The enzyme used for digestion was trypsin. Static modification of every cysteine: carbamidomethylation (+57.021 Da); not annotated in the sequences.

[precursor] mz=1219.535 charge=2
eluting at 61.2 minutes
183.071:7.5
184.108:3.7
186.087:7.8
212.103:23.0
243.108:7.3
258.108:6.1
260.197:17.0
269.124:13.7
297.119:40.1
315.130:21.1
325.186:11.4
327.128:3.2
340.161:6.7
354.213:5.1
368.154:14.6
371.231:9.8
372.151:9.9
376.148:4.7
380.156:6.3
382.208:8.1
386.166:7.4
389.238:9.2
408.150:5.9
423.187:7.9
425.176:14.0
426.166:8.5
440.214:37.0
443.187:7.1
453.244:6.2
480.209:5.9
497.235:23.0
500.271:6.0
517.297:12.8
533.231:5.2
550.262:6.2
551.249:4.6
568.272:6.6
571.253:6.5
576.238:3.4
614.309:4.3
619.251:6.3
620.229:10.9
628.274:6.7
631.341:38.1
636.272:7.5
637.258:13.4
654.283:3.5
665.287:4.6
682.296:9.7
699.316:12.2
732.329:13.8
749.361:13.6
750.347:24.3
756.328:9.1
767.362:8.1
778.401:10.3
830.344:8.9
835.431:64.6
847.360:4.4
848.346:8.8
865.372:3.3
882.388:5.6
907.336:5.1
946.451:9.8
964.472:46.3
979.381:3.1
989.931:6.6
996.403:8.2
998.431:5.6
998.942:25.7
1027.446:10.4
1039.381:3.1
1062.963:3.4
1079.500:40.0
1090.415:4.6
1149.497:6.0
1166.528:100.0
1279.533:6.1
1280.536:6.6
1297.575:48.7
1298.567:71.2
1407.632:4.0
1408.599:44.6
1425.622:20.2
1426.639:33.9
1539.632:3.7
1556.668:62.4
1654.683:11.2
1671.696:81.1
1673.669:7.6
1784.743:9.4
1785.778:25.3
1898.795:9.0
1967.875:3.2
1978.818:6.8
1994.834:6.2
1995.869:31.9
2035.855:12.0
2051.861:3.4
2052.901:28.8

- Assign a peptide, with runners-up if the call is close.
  {"EANAGPNLDMQMSDEGFNQEIK": "99%"}

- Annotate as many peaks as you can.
  184.108	int PN-CO
186.087	int AN
212.103	int PN
243.108	int NQ
258.108	int QE
260.197	y2+
269.124	int GPN
297.119	b3-H2O+
315.130	b3+
325.186	int PNL
340.161	int NAGP
368.154	b4-H2O+
371.231	y3-H2O+
372.151	int NQE
382.208	int GPNL
386.166	b4+
389.238	y3+
425.176	b5-H2O+
426.166	b5-NH3+
440.214	int PNLD
443.187	b5+
500.271	y4-NH3+
517.297	y4+
571.253	int PNLDM
614.309	y5-NH3+
631.341	y5+
636.272	b7-H2O+
637.258	b7-NH3+
654.283	b7+
699.316	int PNLDMQ
749.361	b8-H2O+
750.347	b8-NH3+
767.362	b8+
778.401	y6+
835.431	y7+
865.372	b9-NH3+
882.388	b9+
946.451	y8-H2O+
964.472	y8+
989.931	y17-NH3++
996.403	b10-NH3+
998.431	y17++
1079.500	y9+
1149.497	y10-NH3+
1166.528	y10+
1280.536	y11-NH3+
1297.575	y11+
1407.632	y12-H2O+
1408.599	y12-NH3+
1425.622	y12+
1539.632	y13-NH3+
1556.668	y13+
1654.683	y14-NH3+
1671.696	y14+
1995.869	y17+
2035.855	y18-NH3+
2052.901	y18+